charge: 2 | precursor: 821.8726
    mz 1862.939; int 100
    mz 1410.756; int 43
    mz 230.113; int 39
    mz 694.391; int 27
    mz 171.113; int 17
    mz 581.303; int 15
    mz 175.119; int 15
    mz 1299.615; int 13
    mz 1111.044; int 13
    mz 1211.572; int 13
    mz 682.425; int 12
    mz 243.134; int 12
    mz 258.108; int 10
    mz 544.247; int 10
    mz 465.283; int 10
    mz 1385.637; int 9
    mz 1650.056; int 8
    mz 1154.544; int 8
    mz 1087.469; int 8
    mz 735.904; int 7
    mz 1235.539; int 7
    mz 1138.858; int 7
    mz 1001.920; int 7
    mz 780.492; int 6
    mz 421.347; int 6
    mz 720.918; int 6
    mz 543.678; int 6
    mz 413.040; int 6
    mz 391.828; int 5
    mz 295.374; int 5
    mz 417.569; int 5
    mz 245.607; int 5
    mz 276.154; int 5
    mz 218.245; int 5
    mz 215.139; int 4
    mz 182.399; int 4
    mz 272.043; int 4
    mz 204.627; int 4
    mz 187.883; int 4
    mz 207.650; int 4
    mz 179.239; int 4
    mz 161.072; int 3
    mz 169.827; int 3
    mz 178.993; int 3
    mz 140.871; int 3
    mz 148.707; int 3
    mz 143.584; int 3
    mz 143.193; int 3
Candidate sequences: {"GAESSGDMDVLLTHPN": 0.90}
Molecular formula: C67H107N19O27S | Monoisotopic mass: 1641.7305 Da | Share of listed intensity explained: 25% | Backbone bonds with an ion: 6 of 15 | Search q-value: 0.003 | From protein: DNA polymerase beta (Polb, Q8K409) | Precursor neutral mass: 1641.731 Da | Termini: one end was not made by the enzyme | Residues whose order the peaks leave open: G1-E3, D7-V10, L12-H14, P15-N16
Ion assignments:
mz,ion
230.11,y2
258.11,b3
465.28,int. LLTH
581.30,y5
694.39,y6
1154.54,y10
1211.57,y11
1385.64,y13

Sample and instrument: In terms of species, the sample is from Mus musculus. Recorded for this sample: material: RNA pull-down eluate from differentiated neuronal cell lysate; extract: desthiobiotinylated RNA affinity purification. Protease used: trypsin. What were the spectra measured on? Q Exactive HF. The software merged each recognised isotope cluster into one peak at charge 1.